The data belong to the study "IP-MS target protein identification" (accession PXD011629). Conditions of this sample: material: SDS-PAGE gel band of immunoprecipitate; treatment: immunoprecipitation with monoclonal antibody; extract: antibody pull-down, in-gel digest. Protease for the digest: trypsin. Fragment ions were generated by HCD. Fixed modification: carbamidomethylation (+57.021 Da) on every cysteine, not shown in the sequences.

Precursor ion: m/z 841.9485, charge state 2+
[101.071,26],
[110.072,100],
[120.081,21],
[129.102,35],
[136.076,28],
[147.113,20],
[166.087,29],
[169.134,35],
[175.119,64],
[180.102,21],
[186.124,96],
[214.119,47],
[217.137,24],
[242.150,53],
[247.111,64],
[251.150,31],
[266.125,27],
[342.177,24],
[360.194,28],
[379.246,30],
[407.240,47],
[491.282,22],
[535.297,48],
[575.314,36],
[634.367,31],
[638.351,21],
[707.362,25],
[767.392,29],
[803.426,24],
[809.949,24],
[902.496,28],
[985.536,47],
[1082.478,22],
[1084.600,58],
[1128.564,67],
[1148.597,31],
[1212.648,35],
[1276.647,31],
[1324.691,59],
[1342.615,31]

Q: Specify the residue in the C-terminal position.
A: Arginine (R)

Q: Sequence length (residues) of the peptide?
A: 15 residues.

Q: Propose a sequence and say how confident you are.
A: GVLHQVM[Oxidation]VLDSEALR - secure

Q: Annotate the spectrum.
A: y1 +R 175.119 | y5 575.314 | y7 +LD 803.426 | y8 +V 902.496 | y10 +VM[Oxidation] 1148.597 | y11 +Q 1276.647 | y12++ +H 707.362 | b4 407.240 | b5 +Q 535.297 | b6 +V 634.367 | y9-CH4SO 985.536 | y10-CH4SO 1084.600 | a2 129.102 | a4 379.246 | precursor-CH4SO++ 809.949 | internal M[Oxidation]VL 360.194 | Imm-Q 101.071 | Imm-H 110.072